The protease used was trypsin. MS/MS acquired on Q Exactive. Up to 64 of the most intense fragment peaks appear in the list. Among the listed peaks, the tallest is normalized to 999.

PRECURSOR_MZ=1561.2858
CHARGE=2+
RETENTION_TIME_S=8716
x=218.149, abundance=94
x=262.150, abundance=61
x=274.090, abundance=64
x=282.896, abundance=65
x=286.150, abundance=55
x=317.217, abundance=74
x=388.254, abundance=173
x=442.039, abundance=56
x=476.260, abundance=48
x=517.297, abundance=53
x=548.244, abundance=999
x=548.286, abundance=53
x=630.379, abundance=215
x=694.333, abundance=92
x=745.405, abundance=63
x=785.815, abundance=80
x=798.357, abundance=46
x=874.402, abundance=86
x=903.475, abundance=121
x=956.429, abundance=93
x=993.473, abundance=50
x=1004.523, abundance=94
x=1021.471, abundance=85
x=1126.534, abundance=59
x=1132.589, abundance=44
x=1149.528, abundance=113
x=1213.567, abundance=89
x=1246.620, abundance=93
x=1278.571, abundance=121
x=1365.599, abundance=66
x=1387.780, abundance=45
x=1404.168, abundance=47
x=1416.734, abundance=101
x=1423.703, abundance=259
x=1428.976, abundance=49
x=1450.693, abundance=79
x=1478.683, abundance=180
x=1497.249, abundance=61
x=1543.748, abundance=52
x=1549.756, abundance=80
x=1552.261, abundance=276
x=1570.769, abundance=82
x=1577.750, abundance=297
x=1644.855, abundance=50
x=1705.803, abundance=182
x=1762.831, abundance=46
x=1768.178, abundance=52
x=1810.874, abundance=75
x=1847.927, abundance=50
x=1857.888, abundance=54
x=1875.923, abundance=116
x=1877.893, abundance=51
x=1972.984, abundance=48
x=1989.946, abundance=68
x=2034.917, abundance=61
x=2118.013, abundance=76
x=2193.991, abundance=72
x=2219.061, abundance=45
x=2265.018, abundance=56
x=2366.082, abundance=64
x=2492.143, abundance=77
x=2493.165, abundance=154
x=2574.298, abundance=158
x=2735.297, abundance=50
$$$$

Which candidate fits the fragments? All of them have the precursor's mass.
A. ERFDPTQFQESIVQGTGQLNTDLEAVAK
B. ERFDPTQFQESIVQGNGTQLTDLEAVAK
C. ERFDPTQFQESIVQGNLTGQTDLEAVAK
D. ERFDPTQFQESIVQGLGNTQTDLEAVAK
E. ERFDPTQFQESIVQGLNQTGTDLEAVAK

Choose E, ERFDPTQFQESIVQGLNQTGTDLEAVAK. Ion matches (b and y): 21 for A, 22 for B, 23 for C, 23 for D and 28 for E.

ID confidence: 0.90
Marked peaks:
218.149 → y2
286.150 → b2
317.217 → y3
388.254 → y4
517.297 → y5
548.244 → b4
630.379 → y6
745.405 → y7
874.402 → b7
903.475 → y9
993.473 → a8
1004.523 → y10
1021.471 → b8
1132.589 → y11
1149.528 → b9
1246.620 → y12
1278.571 → b10
1365.599 → b11
1416.734 → y14
1450.693 → a12
1478.683 → b12
1549.756 → a13
1552.261 → precursor-H2O++
1577.750 → b13
1705.803 → b14
1762.831 → b15
1847.927 → a16
1857.888 → b16-H2O
1875.923 → b16
1989.946 → b17
2118.013 → b18
2219.061 → b19
2492.143 → b22
2493.165 → b22 13C
2574.298 → y24